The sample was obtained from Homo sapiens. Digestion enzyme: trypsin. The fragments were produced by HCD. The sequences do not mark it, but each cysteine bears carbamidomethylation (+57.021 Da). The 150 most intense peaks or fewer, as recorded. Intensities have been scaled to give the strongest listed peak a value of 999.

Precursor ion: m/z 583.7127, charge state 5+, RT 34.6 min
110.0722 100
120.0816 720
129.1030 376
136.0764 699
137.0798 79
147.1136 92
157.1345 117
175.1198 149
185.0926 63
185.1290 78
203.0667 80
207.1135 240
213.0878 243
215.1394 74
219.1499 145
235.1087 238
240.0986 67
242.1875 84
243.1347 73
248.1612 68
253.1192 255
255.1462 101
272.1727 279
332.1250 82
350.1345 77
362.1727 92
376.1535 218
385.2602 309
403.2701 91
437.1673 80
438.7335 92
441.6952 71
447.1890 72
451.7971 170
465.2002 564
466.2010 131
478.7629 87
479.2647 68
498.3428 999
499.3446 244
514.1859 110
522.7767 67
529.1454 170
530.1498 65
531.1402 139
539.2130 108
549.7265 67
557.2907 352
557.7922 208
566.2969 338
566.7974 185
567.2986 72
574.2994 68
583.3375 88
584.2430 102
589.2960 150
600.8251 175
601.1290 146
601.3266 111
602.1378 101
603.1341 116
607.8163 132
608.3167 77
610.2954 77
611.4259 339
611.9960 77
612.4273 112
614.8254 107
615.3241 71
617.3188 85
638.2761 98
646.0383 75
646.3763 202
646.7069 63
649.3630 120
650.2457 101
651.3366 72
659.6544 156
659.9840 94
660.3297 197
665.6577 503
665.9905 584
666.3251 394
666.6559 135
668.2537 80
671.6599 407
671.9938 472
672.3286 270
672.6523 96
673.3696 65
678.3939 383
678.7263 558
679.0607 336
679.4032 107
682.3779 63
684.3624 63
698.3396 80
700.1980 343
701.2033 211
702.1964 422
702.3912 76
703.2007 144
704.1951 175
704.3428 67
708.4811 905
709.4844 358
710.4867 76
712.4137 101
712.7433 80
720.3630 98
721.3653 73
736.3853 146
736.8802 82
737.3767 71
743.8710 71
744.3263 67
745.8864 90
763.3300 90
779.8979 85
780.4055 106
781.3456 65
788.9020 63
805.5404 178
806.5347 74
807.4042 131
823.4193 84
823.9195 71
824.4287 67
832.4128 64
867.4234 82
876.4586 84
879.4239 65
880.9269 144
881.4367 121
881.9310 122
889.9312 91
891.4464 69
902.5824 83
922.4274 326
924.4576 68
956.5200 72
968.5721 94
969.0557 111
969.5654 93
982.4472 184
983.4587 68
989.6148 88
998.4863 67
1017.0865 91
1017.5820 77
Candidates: {"FSDSSGSLTPPGHRPPHPASPPPLLLPR": "99%"}
Formula: C132H204N38O37
Precursor mass error: +0.7 ppm
Bond coverage: 17 of 27
Taxon: Homo sapiens
Neutral mass: 2913.527 Da
Order not shown by the fragments: F1-S2, S5-S7, P11-H17, P18-A19
Peak assignments: y4 at 498.3428, y6 at 708.4811, imm(F) at 120.0816, y19³⁺+i at 678.7263, b20³⁺+i at 671.9938, b20³⁺ at 671.6599, y19³⁺ at 678.3939, y6+i at 709.4844, y5 at 611.4259, y19³⁺+2i at 679.0607, y3 at 385.2602, y2 at 272.1727, b20³⁺+2i at 672.3286, y4+i at 499.3446, a2 at 207.1135, b2 at 235.1087, y7 at 805.5404, y8²⁺ at 451.7971, y1 at 175.1198, y5+i at 612.4273, y2-NH3 at 255.1462, b7-H2O at 650.2457, imm(H) at 110.0722, y7²⁺ at 403.2701, y19²⁺ at 1017.0865, b8-H2O at 763.3300, y9 at 989.6148, y8 at 902.5824, b3-H2O at 332.1250, b7 at 668.2537, b4 at 437.1673, b3 at 350.1345, y19²⁺+i at 1017.5820, y6+2i at 710.4867, y18³⁺ at 646.0383, b17²⁺ at 879.4239, b8 at 781.3456